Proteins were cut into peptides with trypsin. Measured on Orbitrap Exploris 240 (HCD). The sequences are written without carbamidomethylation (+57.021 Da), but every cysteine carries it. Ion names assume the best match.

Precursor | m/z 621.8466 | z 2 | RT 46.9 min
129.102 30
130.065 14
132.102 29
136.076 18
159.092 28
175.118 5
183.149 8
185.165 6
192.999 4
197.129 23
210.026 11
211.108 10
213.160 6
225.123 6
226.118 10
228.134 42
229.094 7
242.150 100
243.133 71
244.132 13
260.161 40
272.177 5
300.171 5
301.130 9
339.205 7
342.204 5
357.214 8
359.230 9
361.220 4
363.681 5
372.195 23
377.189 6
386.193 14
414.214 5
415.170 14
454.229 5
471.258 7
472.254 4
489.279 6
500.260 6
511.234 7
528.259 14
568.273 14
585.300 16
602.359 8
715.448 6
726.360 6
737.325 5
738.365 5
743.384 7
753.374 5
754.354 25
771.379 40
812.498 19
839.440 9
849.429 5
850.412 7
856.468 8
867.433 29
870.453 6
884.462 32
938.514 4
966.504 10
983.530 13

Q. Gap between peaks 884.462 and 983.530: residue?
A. Difference 99.068, in line with valine (V) (residue mass 99.068).

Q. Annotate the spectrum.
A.
132.10  y1
260.16  y2
359.23  y3
244.13  b2
357.21  b3
471.26  b4
585.30  b5
771.38  b6
386.19  b6++
884.46  b7
983.53  b8
242.15  y2-H2O
243.13  y2-NH3
342.20  y3-NH3
226.12  b2-H2O
339.21  b3-H2O
454.23  b4-NH3
568.27  b5-NH3
753.37  b6-H2O
754.35  b6-NH3
377.19  b6-H2O++
867.43  b7-NH3
966.50  b8-NH3
743.38  a6
856.47  a7
185.17  int IV-CO
213.16  int IV
228.13  int IN
229.09  int NN
272.18  int WI-CO
300.17  int WI
301.13  int NW
414.21  int NWI
415.17  int NNW
528.26  int INNW
159.09  imm(W)

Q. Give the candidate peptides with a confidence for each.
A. DKINNWIVQL [99%]